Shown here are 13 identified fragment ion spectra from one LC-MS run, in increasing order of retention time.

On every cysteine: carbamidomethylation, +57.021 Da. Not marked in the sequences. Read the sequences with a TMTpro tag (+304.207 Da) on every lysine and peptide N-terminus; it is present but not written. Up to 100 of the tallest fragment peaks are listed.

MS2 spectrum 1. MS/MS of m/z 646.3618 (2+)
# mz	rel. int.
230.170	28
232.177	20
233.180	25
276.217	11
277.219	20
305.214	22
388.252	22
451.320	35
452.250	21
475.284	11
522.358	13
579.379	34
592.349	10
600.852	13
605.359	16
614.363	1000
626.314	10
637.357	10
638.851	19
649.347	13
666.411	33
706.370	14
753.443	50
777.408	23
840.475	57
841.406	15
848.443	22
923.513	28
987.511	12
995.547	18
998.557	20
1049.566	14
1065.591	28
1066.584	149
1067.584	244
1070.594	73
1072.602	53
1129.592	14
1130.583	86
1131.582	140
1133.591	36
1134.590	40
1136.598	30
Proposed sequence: M(+15.99)SSSGAK (90%)
Modifications: oxidation on M1
Precursor mass error: -0.6 ppm
Bonds covered: 6 of 6
Measured neutral mass: 1290.709 Da
Marked peaks: cleaved tag at 305.21 | y1+ at 451.32 | b1+ at 452.25 | b2-CH4SO+ at 475.28 | y2+ at 522.36 | y3+ at 579.38 | precursor-CH4SO++ at 614.36 | b3+ at 626.31 | precursor-H2O++ at 637.36 | b4-CH4SO+ at 649.35 | y4+ at 666.41 | b5-CH4SO+ at 706.37 | y5+ at 753.44 | b6-CH4SO+ at 777.41 | y6+ at 840.48 | b6+ at 841.41

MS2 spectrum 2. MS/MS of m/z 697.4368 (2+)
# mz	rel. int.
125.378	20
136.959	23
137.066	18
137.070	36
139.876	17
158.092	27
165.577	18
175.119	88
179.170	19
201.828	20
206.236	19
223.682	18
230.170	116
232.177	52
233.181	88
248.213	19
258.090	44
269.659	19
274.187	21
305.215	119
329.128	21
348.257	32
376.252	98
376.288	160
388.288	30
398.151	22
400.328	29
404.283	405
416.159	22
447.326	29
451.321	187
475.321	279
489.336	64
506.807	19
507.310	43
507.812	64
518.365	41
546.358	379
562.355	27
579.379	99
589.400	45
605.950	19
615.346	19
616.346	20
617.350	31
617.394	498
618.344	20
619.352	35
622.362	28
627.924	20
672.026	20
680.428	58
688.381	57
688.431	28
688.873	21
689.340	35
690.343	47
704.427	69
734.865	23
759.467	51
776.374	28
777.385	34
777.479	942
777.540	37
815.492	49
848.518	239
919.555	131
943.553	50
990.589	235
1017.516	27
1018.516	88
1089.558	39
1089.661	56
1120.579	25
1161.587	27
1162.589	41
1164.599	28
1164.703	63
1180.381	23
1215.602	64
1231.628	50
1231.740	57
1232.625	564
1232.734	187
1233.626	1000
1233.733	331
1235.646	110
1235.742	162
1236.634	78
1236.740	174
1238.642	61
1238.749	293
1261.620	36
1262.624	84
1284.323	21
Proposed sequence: VAAAPTQK (99%)
Modifications: only the fixed ones
Precursor mass error: +0.3 ppm
Bonds covered: 7 of 7
Measured neutral mass: 1392.859 Da
Marked peaks: cleaved tag at 305.22 | a1+ at 376.29 | b1+ at 404.28 | a2+ at 447.33 | y1+ at 451.32 | b2+ at 475.32 | a3+ at 518.37 | b3+ at 546.36 | y2-NH3+ at 562.36 | y2+ at 579.38 | a4+ at 589.40 | b4+ at 617.39 | y3+ at 680.43 | precursor-H2O++ at 688.43 | y4-H2O+ at 759.47 | y4+ at 777.48 | b6+ at 815.49 | y5+ at 848.52 | y6+ at 919.56 | b7+ at 943.55 | y7+ at 990.59

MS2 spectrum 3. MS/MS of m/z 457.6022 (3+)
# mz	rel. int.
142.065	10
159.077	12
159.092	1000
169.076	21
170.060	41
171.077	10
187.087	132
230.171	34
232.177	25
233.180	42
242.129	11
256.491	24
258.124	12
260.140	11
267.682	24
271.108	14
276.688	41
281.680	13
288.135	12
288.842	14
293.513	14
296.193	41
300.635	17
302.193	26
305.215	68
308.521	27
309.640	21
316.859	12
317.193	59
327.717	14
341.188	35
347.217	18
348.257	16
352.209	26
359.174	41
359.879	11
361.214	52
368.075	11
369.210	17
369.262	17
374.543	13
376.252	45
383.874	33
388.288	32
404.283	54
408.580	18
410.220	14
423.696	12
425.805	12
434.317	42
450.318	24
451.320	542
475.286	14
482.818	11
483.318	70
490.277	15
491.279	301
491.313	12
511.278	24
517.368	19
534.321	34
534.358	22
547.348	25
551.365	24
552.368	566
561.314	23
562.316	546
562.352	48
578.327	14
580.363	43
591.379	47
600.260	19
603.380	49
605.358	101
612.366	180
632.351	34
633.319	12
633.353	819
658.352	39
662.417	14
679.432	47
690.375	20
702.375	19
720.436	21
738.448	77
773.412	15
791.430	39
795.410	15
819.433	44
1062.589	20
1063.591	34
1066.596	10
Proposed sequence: ADAAWTK (99%)
Modifications: only the fixed ones
Precursor mass error: -0.2 ppm
Bonds covered: 6 of 6
Measured neutral mass: 1369.785 Da
Marked peaks: imm W at 159.09 | internal-AW at 258.12 | internal-WT-CO at 260.14 | y2-H2O++ at 267.68 | y2++ at 276.69 | internal-WT at 288.14 | cleaved tag at 305.22 | a1+ at 348.26 | internal-AWT at 359.17 | y3-NH3++ at 361.21 | b1+ at 376.25 | y1+ at 451.32 | b2+ at 491.28 | a3+ at 534.32 | y2-H2O+ at 534.36 | y2+ at 552.37 | b3+ at 562.32 | a4+ at 605.36 | b4+ at 633.35 | y3-H2O+ at 720.44 | y3+ at 738.45 | b5+ at 819.43

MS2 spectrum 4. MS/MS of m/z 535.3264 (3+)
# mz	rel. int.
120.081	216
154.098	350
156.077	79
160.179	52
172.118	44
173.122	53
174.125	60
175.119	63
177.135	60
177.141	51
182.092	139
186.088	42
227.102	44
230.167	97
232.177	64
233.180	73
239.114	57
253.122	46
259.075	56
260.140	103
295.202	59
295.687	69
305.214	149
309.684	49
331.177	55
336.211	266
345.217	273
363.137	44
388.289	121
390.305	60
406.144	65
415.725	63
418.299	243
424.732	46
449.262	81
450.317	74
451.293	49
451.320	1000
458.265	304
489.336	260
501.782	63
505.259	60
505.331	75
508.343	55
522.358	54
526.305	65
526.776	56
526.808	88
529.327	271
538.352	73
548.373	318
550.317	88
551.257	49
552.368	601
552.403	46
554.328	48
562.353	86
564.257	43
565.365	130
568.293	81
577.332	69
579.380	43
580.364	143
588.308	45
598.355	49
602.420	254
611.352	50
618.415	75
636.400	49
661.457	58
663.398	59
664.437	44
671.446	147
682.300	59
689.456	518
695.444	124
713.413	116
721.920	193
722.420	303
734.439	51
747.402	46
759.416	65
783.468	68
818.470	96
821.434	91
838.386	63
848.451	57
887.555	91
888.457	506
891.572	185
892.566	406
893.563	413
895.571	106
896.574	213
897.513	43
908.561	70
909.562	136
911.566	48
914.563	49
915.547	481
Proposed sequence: LALSPEHTK (99%)
Modifications: only the fixed ones
Precursor mass error: -1.0 ppm
Bonds covered: 8 of 8
Measured neutral mass: 1602.957 Da
Marked peaks: cleaved tag at 305.21 | y3-H2O++ at 336.21 | y3++ at 345.22 | a1+ at 390.31 | b1+ at 418.30 | y5-H2O++ at 449.26 | y1+ at 451.32 | y5++ at 458.27 | b2+ at 489.34 | y6++ at 501.78 | b7++ at 526.81 | precursor-H2O+++ at 529.33 | y2+ at 552.37 | b8++ at 577.33 | b3+ at 602.42 | a4+ at 661.46 | b4-H2O+ at 671.45 | b4+ at 689.46 | y4+ at 818.47 | a6+ at 887.56 | y5-H2O+ at 897.51 | b6+ at 915.55

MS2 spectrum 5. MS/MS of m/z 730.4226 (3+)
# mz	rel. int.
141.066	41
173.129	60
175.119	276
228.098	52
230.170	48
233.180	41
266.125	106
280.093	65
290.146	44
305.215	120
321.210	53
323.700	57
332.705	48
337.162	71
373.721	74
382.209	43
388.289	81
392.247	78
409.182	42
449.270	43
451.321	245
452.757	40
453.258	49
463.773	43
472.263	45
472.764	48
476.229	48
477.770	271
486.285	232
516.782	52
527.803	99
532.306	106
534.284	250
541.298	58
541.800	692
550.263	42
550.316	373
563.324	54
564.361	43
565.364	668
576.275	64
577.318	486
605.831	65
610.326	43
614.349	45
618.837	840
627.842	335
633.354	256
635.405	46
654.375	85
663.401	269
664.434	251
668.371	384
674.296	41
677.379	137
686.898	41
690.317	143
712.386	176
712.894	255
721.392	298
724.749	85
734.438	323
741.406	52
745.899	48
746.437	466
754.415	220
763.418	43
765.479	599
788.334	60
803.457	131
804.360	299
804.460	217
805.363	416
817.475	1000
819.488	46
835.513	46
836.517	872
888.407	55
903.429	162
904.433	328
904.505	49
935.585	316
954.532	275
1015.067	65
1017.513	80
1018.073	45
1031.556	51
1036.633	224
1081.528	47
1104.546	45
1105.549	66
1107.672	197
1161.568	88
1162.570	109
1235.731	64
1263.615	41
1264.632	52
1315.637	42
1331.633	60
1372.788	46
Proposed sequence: NDVLAHQATVATVNK (99%)
Modifications: only the fixed ones
Precursor mass error: -0.1 ppm
Bonds covered: 13 of 14
Measured neutral mass: 2188.246 Da
Marked peaks: internal-HQ at 266.13 | cleaved tag at 305.22 | internal-AHQ at 337.16 | y1+ at 451.32 | b6++ at 477.77 | b2+ at 534.28 | b7++ at 541.80 | y2+ at 565.36 | b8++ at 577.32 | b9-H2O++ at 618.84 | b9++ at 627.84 | b3+ at 633.35 | y3+ at 664.43 | b10-H2O++ at 668.37 | b10++ at 677.38 | y10++ at 686.90 | b11++ at 712.89 | precursor-NH3+++ at 724.75 | b4+ at 746.44 | b12-H2O++ at 754.42 | b12++ at 763.42 | y4+ at 765.48 | b5+ at 817.48 | y5-NH3+ at 819.49 | y5+ at 836.52 | y6+ at 935.59 | b6+ at 954.53 | y7+ at 1036.63 | y8+ at 1107.67 | y9+ at 1235.73 | y10+ at 1372.79

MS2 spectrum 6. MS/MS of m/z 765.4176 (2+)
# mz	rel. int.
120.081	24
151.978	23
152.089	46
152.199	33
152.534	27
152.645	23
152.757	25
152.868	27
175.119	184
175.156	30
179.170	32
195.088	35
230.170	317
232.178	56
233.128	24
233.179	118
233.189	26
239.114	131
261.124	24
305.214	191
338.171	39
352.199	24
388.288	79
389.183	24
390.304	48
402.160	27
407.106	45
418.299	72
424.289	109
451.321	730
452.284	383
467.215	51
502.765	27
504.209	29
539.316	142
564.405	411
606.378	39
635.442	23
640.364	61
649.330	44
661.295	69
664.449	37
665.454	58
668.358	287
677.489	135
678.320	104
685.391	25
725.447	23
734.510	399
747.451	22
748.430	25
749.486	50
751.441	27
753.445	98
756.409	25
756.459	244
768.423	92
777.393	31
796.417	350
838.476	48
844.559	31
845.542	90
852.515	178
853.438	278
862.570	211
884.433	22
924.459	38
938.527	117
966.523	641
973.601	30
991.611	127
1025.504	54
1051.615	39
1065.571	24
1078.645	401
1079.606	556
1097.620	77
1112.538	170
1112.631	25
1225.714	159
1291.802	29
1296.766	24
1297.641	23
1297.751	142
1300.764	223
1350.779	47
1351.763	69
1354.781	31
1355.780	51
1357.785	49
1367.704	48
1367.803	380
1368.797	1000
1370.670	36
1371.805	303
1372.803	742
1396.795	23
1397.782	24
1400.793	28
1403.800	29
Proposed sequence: LSTFVPYQDR (90%)
Modifications: only the fixed ones
Precursor mass error: -0.3 ppm
Bonds covered: 7 of 9
Measured neutral mass: 1528.821 Da
Marked peaks: imm F at 120.08 | y1+ at 175.12 | cleaved tag at 305.21 | a1+ at 390.30 | b1+ at 418.30 | b3+ at 606.38 | y5-NH3+ at 661.30 | y5+ at 678.32 | a4+ at 725.45 | b4+ at 753.45 | precursor-H2O++ at 756.41 | y6+ at 777.39 | b5+ at 852.52 | y7+ at 924.46 | y8+ at 1025.50 | y9+ at 1112.54 | b7+ at 1112.63
Likely co-fragmented peptide: FSEQGLLK/2 at m/z 765.46, with y1+ at 451.32 | b2+ at 539.32 | y2+ at 564.41 | b3+ at 668.36 | y3+ at 677.49 | y4+ at 734.51 | b4+ at 796.42 | b5+ at 853.44 | y5+ at 862.57 | b6+ at 966.52 | y6+ at 991.61 | y7+ at 1078.65 | b7+ at 1079.61

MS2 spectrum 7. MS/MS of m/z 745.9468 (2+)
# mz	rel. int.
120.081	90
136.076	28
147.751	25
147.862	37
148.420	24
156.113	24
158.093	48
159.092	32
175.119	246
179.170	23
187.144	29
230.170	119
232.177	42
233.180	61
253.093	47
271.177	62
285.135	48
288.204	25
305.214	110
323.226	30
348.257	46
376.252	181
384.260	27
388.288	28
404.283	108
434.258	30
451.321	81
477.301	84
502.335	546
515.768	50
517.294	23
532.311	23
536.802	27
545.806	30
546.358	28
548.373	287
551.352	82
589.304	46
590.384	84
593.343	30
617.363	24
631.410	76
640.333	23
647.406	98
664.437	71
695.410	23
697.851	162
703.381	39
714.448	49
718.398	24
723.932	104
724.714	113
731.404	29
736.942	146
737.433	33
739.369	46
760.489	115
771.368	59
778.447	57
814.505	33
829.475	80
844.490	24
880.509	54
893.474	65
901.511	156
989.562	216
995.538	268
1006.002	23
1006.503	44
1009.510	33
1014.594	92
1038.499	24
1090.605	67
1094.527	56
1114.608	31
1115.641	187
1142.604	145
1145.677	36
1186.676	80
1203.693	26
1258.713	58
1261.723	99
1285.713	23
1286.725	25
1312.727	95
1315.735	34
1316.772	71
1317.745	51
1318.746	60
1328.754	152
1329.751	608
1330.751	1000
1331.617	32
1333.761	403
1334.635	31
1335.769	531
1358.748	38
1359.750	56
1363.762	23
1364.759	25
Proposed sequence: ATLGINDTLIR (99%)
Modifications: only the fixed ones
Precursor mass error: +0.1 ppm
Bonds covered: 10 of 10
Measured neutral mass: 1489.879 Da
Marked peaks: y1-NH3+ at 158.09 | y1+ at 175.12 | y2-NH3+ at 271.18 | y2+ at 288.20 | cleaved tag at 305.21 | a1+ at 348.26 | b1+ at 376.25 | y3-NH3+ at 384.26 | b2+ at 477.30 | y4+ at 502.34 | b3+ at 590.38 | y5+ at 617.36 | b4+ at 647.41 | y6+ at 731.40 | precursor-H2O++ at 736.94 | precursor-NH3++ at 737.43 | b5+ at 760.49 | y7+ at 844.49 | y8+ at 901.51 | b7+ at 989.56 | y9+ at 1014.59 | b8+ at 1090.61 | y10+ at 1115.64 | b9-NH3+ at 1186.68 | b9+ at 1203.69 | b10+ at 1316.77

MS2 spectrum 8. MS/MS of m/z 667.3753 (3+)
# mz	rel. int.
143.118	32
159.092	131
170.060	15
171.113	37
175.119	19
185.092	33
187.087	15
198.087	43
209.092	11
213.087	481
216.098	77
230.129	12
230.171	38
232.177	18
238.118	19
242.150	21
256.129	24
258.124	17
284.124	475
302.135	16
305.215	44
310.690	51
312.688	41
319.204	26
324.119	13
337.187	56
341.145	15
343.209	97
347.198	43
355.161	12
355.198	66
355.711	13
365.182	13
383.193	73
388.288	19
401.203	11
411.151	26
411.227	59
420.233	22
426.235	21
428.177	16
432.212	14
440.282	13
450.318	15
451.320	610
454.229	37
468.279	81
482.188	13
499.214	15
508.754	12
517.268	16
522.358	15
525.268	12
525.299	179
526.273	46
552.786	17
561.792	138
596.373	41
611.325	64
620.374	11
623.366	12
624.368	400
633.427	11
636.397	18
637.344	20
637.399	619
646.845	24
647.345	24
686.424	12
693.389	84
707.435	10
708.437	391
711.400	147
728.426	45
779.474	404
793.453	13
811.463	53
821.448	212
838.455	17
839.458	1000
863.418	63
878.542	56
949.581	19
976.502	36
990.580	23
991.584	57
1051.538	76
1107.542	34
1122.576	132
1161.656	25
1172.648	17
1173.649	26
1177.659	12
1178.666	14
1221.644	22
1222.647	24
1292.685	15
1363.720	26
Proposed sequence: YGVSQPDAVAAWK (99%)
Modifications: only the fixed ones
Precursor mass error: +0.8 ppm
Bonds covered: 11 of 12
Measured neutral mass: 1999.104 Da
Marked peaks: internal-AV-CO at 143.12 | imm W at 159.09 | internal-AV at 171.11 | internal-PD-CO at 185.09 | internal-SQ-H2O at 198.09 | internal-PD at 213.09 | internal-SQ at 216.10 | internal-AW-CO at 230.13 | internal-AVA at 242.15 | internal-AW at 258.12 | internal-PDA at 284.12 | cleaved tag at 305.22 | y2-NH3++ at 310.69 | y2++ at 319.20 | internal-QPD at 341.15 | internal-PDAV at 383.19 | internal-SQPD at 428.18 | a1+ at 440.28 | y1+ at 451.32 | internal-PDAVA at 454.23 | b1+ at 468.28 | internal-PDAVAA at 525.27 | b2+ at 525.30 | a3+ at 596.37 | y2-NH3+ at 620.37 | b3+ at 624.37 | y2+ at 637.40 | b4-H2O+ at 693.39 | y3+ at 708.44 | b4+ at 711.40 | y4+ at 779.47 | a5+ at 811.46 | b5-H2O+ at 821.45 | b5+ at 839.46 | y5+ at 878.54 | y6+ at 949.58 | b7+ at 1051.54 | b8+ at 1122.58 | y8+ at 1161.66 | b9+ at 1221.64 | b9+ isotope at 1222.65 | b10+ at 1292.69 | b11+ at 1363.72

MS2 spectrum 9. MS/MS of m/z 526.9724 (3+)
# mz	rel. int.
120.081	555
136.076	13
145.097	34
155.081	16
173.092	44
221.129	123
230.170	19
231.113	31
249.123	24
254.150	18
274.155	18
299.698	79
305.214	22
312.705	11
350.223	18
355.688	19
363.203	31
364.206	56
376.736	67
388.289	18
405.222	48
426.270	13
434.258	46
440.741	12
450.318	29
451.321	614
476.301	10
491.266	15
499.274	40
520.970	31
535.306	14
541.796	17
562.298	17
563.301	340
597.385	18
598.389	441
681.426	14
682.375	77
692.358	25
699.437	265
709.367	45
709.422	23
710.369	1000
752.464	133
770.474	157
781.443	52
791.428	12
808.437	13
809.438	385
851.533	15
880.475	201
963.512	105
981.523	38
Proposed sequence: EEFVATFK (99%)
Modifications: only the fixed ones
Precursor mass error: +0.2 ppm
Bonds covered: 7 of 7
Measured neutral mass: 1577.895 Da
Marked peaks: imm F at 120.08 | internal-AT-CO at 145.10 | internal-AT-H2O at 155.08 | internal-AT at 173.09 | internal-TF-CO at 221.13 | internal-TF-H2O at 231.11 | internal-TF at 249.12 | y2++ at 299.70 | cleaved tag at 305.21 | y3++ at 350.22 | y4-H2O++ at 376.74 | y5-H2O++ at 426.27 | b1+ at 434.26 | y1+ at 451.32 | precursor-H2O+++ at 520.97 | a2+ at 535.31 | b2+ at 563.30 | y2+ at 598.39 | y3-H2O+ at 681.43 | a3+ at 682.38 | b3-H2O+ at 692.36 | y3+ at 699.44 | b3+ at 710.37 | y4-H2O+ at 752.46 | y4+ at 770.47 | a4+ at 781.44 | b4-H2O+ at 791.43 | b4+ at 809.44 | y5-H2O+ at 851.53 | b5+ at 880.48 | b6-H2O+ at 963.51 | b6+ at 981.52

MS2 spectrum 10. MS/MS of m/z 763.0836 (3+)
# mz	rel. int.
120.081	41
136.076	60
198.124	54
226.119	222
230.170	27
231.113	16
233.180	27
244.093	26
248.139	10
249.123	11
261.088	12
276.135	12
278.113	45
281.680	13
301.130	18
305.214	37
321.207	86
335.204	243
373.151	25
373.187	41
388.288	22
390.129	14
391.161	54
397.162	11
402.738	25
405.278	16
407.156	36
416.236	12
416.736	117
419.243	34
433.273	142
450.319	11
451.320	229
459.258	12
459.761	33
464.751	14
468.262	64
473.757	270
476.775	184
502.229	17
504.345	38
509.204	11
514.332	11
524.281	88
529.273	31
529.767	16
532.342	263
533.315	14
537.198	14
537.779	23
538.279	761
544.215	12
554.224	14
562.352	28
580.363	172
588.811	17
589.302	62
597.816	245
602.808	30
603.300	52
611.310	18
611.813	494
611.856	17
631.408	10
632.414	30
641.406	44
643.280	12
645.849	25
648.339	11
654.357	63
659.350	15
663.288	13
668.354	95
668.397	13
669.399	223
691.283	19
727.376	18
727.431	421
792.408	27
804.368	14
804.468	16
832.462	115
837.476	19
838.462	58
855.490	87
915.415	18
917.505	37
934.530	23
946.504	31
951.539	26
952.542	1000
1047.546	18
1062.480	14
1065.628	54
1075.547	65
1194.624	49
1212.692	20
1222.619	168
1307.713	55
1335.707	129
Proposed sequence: QVHYNEFIPQFEK (99%)
Modifications: only the fixed ones
Precursor mass error: -0.2 ppm
Bonds covered: 12 of 12
Measured neutral mass: 2286.229 Da
Marked peaks: imm F at 120.08 | imm Y at 136.08 | internal-PQ-CO at 198.12 | internal-PQ at 226.12 | internal-NE at 244.09 | internal-QF-CO at 248.14 | internal-QF at 276.14 | internal-YN at 278.11 | y2-H2O++ at 281.68 | internal-HY at 301.13 | cleaved tag at 305.21 | b3++ at 335.20 | internal-NEF-H2O at 373.15 | internal-PQF at 373.19 | internal-NEF at 391.16 | a1+ at 405.28 | internal-YNE at 407.16 | b4++ at 416.74 | y4-H2O++ at 419.24 | b1+ at 433.27 | y1+ at 451.32 | b5-H2O++ at 464.75 | y5-NH3++ at 468.26 | b5++ at 473.76 | y5++ at 476.78 | internal-PQFE at 502.23 | a2+ at 504.35 | b2-H2O+ at 514.33 | b6-H2O++ at 529.27 | b6-NH3++ at 529.77 | b2+ at 532.34 | y6++ at 533.32 | b6++ at 538.28 | internal-HYNE at 544.22 | internal-YNEF at 554.22 | y2-H2O+ at 562.35 | y2+ at 580.36 | b7-H2O++ at 602.81 | b7-NH3++ at 603.30 | b7++ at 611.81 | a3+ at 641.41 | b8-H2O++ at 659.35 | b8++ at 668.35 | b3+ at 669.40 | y3+ at 727.43 | a4+ at 804.47 | b4+ at 832.46 | y4-H2O+ at 837.48 | y4-NH3+ at 838.46 | y4+ at 855.49 | y5-H2O+ at 934.53 | b5+ at 946.50 | y5+ at 952.54 | y6+ at 1065.63 | b6+ at 1075.55 | a7+ at 1194.62 | y7+ at 1212.69 | b7+ at 1222.62 | a8+ at 1307.71 | b8+ at 1335.71

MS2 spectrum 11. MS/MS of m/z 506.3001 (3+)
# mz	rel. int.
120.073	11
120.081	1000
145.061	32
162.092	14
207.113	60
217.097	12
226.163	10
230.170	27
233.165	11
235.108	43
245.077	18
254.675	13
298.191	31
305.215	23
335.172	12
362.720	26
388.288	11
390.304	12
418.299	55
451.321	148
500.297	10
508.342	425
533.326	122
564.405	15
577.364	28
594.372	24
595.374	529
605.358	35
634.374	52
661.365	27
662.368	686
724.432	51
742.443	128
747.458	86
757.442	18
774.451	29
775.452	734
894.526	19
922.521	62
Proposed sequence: IDELFSGK (99%)
Modifications: only the fixed ones
Precursor mass error: -0.6 ppm
Bonds covered: 7 of 7
Measured neutral mass: 1515.878 Da
Marked peaks: imm F at 120.08 | internal-SG at 145.06 | internal-FS-CO at 207.11 | internal-FS-H2O at 217.10 | y1++ at 226.16 | internal-FS at 235.11 | internal-DE at 245.08 | y2++ at 254.68 | y3++ at 298.19 | cleaved tag at 305.22 | y4-H2O++ at 362.72 | a1+ at 390.30 | b1+ at 418.30 | y1+ at 451.32 | precursor-H2O+++ at 500.30 | y2+ at 508.34 | b2+ at 533.33 | y3-H2O+ at 577.36 | y3+ at 595.37 | a3+ at 634.37 | b3+ at 662.37 | y4-H2O+ at 724.43 | y4+ at 742.44 | a4+ at 747.46 | b4-H2O+ at 757.44 | b4+ at 775.45 | a5+ at 894.53 | b5+ at 922.52

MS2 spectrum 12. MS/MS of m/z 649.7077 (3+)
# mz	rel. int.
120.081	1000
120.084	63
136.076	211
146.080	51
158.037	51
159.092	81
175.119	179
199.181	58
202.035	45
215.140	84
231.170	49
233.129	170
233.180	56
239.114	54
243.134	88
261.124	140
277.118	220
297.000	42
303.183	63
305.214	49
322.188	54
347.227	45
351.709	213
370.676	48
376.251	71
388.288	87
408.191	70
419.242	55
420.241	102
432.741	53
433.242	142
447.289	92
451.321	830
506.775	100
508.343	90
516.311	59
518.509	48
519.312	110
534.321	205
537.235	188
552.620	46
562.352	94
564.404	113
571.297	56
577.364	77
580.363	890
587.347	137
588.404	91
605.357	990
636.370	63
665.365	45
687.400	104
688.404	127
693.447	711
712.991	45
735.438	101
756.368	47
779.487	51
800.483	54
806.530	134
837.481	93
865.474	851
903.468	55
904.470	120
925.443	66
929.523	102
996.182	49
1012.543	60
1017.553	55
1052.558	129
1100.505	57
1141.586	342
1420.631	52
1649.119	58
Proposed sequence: AASAPYFEILEK (99%)
Modifications: only the fixed ones
Precursor mass error: +0.1 ppm
Bonds covered: 10 of 11
Measured neutral mass: 1946.101 Da
Marked peaks: imm F at 120.08 | imm Y at 136.08 | internal-EI-CO at 215.14 | internal-PY-CO at 233.13 | internal-EI at 243.13 | internal-PY at 261.12 | internal-FE at 277.12 | cleaved tag at 305.21 | y3++ at 347.23 | b1+ at 376.25 | internal-PYF at 408.19 | b2+ at 447.29 | y1+ at 451.32 | b3-H2O+ at 516.31 | b3+ at 534.32 | internal-PYFE at 537.24 | y2-H2O+ at 562.35 | a4+ at 577.36 | y2+ at 580.36 | b4-H2O+ at 587.35 | b4+ at 605.36 | y3+ at 693.45 | y4+ at 806.53 | a6+ at 837.48 | b6+ at 865.47 | b7+ at 1012.54 | b8+ at 1141.59

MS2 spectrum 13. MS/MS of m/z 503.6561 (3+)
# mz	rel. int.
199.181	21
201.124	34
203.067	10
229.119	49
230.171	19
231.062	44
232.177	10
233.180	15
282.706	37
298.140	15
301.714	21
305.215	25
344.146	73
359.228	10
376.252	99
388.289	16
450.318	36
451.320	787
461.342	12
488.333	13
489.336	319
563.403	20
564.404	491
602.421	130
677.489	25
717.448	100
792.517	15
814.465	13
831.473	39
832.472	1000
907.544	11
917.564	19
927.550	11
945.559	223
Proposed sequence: AILDDLLK (99%)
Modifications: only the fixed ones
Precursor mass error: -0.4 ppm
Bonds covered: 7 of 7
Measured neutral mass: 1507.946 Da
Marked peaks: internal-LD-CO at 201.12 | internal-DD-CO at 203.07 | internal-LD at 229.12 | internal-DD at 231.06 | y2++ at 282.71 | cleaved tag at 305.22 | internal-LDD at 344.15 | b1+ at 376.25 | y1+ at 451.32 | a2+ at 461.34 | b2+ at 489.34 | y2+ at 564.40 | b3+ at 602.42 | y3+ at 677.49 | b4+ at 717.45 | y4+ at 792.52 | b5-H2O+ at 814.47 | b5+ at 832.47 | y5+ at 907.54 | a6+ at 917.56 | b6-H2O+ at 927.55 | b6+ at 945.56

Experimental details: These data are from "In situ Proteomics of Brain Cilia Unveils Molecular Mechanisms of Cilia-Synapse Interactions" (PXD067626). The sample derives from Mus musculus. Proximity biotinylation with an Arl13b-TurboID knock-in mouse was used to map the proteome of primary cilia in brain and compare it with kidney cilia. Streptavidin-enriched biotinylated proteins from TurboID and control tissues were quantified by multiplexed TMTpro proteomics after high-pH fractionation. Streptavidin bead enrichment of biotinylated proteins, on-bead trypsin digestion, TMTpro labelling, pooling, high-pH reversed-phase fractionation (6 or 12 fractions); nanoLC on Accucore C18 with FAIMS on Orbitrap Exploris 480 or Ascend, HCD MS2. Conditions of this sample: extract: streptavidin-enriched biotinylated proteins; fraction: fraction 7. Enzymatic digestion was performed using trypsin. The peptide ions were fragmented by HCD.